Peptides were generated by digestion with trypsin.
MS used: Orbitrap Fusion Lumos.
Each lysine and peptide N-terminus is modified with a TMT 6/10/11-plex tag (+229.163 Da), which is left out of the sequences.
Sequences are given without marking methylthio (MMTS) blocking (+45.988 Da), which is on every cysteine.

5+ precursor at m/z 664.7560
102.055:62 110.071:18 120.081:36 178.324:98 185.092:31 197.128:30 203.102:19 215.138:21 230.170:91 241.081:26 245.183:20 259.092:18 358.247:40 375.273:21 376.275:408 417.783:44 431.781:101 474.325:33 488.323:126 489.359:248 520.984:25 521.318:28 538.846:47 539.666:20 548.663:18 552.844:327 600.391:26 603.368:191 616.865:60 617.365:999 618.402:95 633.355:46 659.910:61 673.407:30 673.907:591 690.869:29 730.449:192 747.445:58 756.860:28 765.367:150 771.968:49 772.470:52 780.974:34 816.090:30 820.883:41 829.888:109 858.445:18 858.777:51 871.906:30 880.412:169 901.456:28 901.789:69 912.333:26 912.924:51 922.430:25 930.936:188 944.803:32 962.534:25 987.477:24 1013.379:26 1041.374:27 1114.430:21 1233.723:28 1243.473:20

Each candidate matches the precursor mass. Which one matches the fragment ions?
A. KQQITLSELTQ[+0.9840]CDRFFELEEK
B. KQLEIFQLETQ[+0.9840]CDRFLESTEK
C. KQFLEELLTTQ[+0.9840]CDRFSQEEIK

Option C, KQFLEELLTTQ[+0.9840]CDRFSQEEIK.

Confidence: 98%
Fragment assignments:
y1	376.275
y2	489.359
y2^2	245.183
y3	618.402
y4	747.445
y6	962.534
y8^2	633.355
y9^2	690.869
y10^2	765.367
y11^2	829.888
y12^2	880.412
y13^2	930.936
y14^2	987.477
b2^2	358.247
b3^2	431.781
b4^2	488.323
b5^2	552.844
b6	1233.723
b6^2	617.365
b7^2	673.907
b8^2	730.449
b9^2	780.974
b17^3	858.445
b18^3	901.456
y3-H2O	600.391
y10-NH3^2	756.860
y11-H2O^2	820.883
y12-NH3^2	871.906
y13-NH3^2	922.430
b9-H2O^2	771.968
int(TT-H2O)	185.092
int(LT-H2O)	197.128
int(TT)	203.102
int(LT)	215.138
int(EE-H2O)	241.081
int(EE)	259.092
Imm-E	102.055
Imm-F	120.081
whole tag	230.170
b9-H2O^2 M+1	772.470
b17^3 M+1	858.777
b18^3 M+1	901.789